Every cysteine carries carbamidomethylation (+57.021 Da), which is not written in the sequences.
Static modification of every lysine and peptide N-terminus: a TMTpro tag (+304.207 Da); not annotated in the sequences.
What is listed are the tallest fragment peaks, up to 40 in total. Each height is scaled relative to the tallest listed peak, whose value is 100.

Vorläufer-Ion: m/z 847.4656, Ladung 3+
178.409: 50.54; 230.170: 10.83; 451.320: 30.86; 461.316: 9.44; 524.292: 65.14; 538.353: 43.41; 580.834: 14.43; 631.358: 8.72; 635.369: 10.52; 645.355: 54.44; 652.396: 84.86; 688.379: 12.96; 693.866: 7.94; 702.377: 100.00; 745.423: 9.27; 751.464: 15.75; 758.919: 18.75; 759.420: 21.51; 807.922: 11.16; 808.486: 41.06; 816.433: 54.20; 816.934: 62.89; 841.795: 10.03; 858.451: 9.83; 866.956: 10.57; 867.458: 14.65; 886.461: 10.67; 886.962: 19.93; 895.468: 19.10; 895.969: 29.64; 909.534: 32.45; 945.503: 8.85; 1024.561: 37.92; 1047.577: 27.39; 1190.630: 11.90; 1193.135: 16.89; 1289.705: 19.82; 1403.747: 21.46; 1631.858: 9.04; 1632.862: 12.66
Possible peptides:
1. RPTVSSDLENIDTGVNSK (confidence 99%)
Calculated monoisotopic mass: 2539.3739 Da; Explained intensity: 88%; Bond coverage: 12 of 17; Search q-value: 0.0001; Organism: Homo sapiens; Precursor neutral mass: 2539.375 Da; Order taken from the database: P2-D7
Fragment ions:
451.320,y1+
461.316,b1+
524.292,b7++
538.353,y2+
580.834,b8++
635.369,y3-NH3+
645.355,b9++
652.396,y3+
693.866,b10-NH3++
702.377,b10++
751.464,y4+
758.919,b11++
759.420,b11++ 13C
807.922,b12-NH3++
808.486,y5+
816.433,b12++
816.934,b12++ 13C
841.795,precursor-NH3+++
858.451,b13-NH3++
866.956,b13++
867.458,b13++ 13C
886.461,b14-H2O++
886.962,b14-NH3++
895.468,b14++
895.969,b14++ 13C
909.534,y6+
1024.561,y7+
1047.577,b7+
1289.705,b9+
1403.747,b10+
1631.858,b12+
1632.862,b12+ 13C

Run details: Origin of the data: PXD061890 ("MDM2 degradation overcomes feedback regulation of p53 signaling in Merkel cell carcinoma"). Sampled organism(s): Homo sapiens. The protease used was trypsin. Acquisition: HCD on Orbitrap Fusion Lumos.